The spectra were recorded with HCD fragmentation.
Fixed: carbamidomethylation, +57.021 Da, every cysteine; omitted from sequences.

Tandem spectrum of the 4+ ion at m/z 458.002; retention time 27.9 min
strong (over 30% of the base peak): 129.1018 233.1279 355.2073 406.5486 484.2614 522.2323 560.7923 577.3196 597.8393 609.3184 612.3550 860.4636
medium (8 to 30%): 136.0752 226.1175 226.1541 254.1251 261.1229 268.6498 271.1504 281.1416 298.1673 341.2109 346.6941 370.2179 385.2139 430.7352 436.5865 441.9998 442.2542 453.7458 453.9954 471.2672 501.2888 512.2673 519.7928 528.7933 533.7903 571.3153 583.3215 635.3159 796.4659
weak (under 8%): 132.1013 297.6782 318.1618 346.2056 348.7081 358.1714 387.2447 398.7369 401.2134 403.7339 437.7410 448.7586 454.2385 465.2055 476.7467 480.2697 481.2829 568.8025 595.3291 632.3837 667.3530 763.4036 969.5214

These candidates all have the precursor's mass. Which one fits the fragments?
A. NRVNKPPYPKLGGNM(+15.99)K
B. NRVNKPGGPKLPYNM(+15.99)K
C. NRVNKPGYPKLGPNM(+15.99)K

Pick A, NRVNKPPYPKLGGNM(+15.99)K. Compare the matched b and y ions: 20 for A, 8 for B and 9 for C.

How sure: 0.99
Assignments:
mz,ion
612.36,b5+
129.10,y1-H2O+
609.32,y11++
406.55,y11+++
355.21,b6++
560.79,y10++
522.23,y5+
860.46,y8+
484.26,b4+
597.84,b10++
233.13,int PY-CO
577.32,y11-CH4SO++
430.74,y8++
226.15,int KP
635.32,y6+
261.12,int PY
528.79,y10-CH4SO++
271.15,b2+
442.00,precursor-CH4SO++++
796.47,y8-CH4SO+
512.27,y9++
254.13,b2-NH3+
370.22,b3+
454.00,precursor-NH3++++ isotope
571.32,y6-CH4SO+
298.17,b5-NH3++
583.32,int PPYPK
533.79,b9++
346.69,b6-NH3++
442.25,precursor-CH4SO++++ isotope
453.75,precursor-NH3++++
136.08,immonium Y
436.59,b11+++
398.74,y8-CH4SO++
595.33,b5-NH3+
318.16,y6++
763.40,y7+
969.52,b8+
297.68,b5-H2O++
476.75,b8-NH3++
480.27,y9-CH4SO++
403.73,b7++
346.21,b6-H2O++
401.21,y4-CH4SO+